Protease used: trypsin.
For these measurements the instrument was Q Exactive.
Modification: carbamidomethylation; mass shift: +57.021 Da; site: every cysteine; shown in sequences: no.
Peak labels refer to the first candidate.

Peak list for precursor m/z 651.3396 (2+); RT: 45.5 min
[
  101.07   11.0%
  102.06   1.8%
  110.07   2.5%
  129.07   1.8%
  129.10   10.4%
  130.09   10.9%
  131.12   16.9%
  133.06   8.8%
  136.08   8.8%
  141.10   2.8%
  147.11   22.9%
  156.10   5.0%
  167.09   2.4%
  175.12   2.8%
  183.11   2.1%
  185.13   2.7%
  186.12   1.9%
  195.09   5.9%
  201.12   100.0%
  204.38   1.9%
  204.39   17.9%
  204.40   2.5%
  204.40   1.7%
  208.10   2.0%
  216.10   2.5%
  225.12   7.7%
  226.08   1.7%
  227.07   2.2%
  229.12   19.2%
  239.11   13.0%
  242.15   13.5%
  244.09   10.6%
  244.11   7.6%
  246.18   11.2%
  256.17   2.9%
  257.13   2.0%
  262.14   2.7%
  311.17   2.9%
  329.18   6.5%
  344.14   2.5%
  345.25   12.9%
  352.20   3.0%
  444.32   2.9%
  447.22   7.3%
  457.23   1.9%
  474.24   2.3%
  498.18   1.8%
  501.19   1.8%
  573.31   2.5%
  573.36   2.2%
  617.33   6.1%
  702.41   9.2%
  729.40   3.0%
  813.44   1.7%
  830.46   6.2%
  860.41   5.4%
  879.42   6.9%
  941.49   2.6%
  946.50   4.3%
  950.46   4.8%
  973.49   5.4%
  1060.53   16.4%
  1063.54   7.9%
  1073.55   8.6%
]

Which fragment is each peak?
147.11 (y1+ +K); 262.14 (y2+ +D); 447.22 (y4+ +GQ); 617.33 (y6+ +GL); 860.41 (y8+ +NE); 973.49 (y9+ +L); 1060.53 (y10+ +S); 242.15 (b2+ +LQ); 329.18 (b3+ +S); 129.10 (y1-H2O+); 130.09 (y1-NH3+); 225.12 (b2-NH3+); 311.17 (b3-H2O+); 101.07 (imm Q); 102.06 (imm E)

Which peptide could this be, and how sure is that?
#1 LQSLNEGLGQDK - secure

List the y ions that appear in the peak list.
y1, y2, y4, y6, y8, y9 and y10.

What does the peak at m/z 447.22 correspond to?
m/z 447.22 is identified as y4+, representing the last 4 residues (GQDK), charge 1+.

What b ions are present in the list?
b2 and b3.

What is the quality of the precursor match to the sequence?
Error +1.8 ppm vs. calculated m/z 651.3384.